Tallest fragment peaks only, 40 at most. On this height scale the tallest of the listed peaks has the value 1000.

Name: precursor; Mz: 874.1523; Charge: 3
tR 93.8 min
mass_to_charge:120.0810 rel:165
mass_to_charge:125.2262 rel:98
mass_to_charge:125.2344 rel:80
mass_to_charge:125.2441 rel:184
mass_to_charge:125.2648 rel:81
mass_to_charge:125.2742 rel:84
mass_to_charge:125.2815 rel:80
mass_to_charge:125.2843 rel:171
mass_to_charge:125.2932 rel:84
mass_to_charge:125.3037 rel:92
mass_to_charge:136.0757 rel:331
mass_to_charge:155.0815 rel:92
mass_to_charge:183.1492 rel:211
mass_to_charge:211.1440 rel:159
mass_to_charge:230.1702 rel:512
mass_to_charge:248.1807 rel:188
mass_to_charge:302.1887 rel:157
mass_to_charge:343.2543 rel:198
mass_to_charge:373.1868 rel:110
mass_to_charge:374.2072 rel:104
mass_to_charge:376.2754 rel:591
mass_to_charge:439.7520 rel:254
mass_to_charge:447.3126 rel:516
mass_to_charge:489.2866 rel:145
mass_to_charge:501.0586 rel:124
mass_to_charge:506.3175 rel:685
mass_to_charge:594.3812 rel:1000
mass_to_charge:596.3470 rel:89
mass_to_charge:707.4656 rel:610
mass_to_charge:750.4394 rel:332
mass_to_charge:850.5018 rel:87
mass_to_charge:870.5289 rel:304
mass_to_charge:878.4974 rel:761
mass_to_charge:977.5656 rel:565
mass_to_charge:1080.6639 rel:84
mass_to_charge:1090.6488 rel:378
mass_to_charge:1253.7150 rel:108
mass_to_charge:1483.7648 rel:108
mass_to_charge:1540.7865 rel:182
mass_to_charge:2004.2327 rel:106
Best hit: [TMT6plex]-LYPFQVIYDDGPLYIFAK[TMT6plex] [confident]
Modified residues: a TMT 6/10/11-plex tag on the N-terminus and a TMT 6/10/11-plex tag on K18
Elemental formula: C124[13C]8H192N22[15N]2O31
Calculated monoisotopic mass: 2619.4394 Da
Precursor mass error: -1.7 ppm
Protein's organism: Gadus morhua
Measured neutral mass: 2619.435 Da
Labelled peaks: immonium F at 120.0810; immonium Y at 136.0757; internal GP at 155.0815; internal PL-CO at 183.1492; internal PL at 211.1440; whole tag at 230.1702; b1 at 343.2543; internal PFQ at 373.1868; internal PLY at 374.2072; y1 at 376.2754; y2 at 447.3126; b2 at 506.3175; y3 at 594.3812; y4 at 707.4656; b4 at 750.4394; a5 at 850.5018; y5 at 870.5289; b5 at 878.4974; b6 at 977.5656; y7 at 1080.6639; b7 at 1090.6488; b8 at 1253.7150; b10 at 1483.7648; b11 at 1540.7865

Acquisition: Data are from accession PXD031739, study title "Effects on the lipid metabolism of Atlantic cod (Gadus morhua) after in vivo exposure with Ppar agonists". The sample was sourced from Gadus morhua. Digestion enzyme: trypsin. Mass spectrometer: Q Exactive. Fragmentation method: HCD.